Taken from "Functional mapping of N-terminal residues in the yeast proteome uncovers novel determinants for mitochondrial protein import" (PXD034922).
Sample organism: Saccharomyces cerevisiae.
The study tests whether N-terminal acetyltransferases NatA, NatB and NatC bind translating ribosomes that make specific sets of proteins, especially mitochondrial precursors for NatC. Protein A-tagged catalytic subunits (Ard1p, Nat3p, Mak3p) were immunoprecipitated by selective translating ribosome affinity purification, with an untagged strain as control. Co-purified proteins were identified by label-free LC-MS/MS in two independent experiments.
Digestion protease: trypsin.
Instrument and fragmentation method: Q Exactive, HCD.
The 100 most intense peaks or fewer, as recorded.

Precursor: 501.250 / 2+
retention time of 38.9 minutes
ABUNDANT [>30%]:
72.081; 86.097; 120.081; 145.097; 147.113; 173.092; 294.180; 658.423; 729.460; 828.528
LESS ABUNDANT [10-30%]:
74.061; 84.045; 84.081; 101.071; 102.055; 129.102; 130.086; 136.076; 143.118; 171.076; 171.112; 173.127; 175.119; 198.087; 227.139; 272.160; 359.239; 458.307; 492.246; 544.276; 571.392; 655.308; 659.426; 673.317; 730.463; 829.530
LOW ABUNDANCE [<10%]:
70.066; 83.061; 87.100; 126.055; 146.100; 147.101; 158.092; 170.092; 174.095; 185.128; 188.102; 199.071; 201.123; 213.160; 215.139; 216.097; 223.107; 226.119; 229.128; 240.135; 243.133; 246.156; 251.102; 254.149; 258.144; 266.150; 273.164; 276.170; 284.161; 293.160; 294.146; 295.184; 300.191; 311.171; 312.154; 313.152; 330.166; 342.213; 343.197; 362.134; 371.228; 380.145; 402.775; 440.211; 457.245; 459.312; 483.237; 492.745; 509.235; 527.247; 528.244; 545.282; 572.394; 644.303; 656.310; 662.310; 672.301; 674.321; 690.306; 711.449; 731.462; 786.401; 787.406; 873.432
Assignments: y1+ 147.113, y2+ 294.180, y3+ 457.245, y4+ 544.276, y5+ 673.317, y6+ 786.401, y7+ 873.432, b2+ 216.097, y1-H2O+ 129.102, y1-NH3+ 130.086, y2-H2O+ 276.170, y5-H2O+ 655.308, b2-H2O+ 198.087, b2-NH3+ 199.071, b3-H2O+ 311.171, b3-NH3+ 312.154, b4-H2O+ 440.211, b5-H2O+ 527.247, b6-H2O+ 690.306, a1+ 101.071, a2+ 188.102, prec-H2O++ 492.246, int(SLE) 330.166, int(ESY-H2O) 362.134, int(ESY) 380.145, Imm-E-H2O 84.045, Imm-K-NH3 84.081, Imm-L/I 86.097, Imm-E 102.055, Imm-F 120.081, Imm-Y 136.076, Imm-L/I 13C 87.100, y2+ 13C 295.184, prec-H2O++ 13C 492.745, y4+ 13C 545.282, y5-H2O+ 13C 656.310, y5+ 13C 674.321, y6+ 13C 787.406
Top candidate: QSLESYFK
How sure: confident, 99%
PTMs: none
Calculated monoisotopic mass: 1000.4866 Da
Intensity explained: 42%
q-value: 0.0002
Protein: Ribosome biogenesis protein TSR1 (TSR1, Q07381)
Organism: Saccharomyces cerevisiae
Precursor neutral mass: 1000.485 Da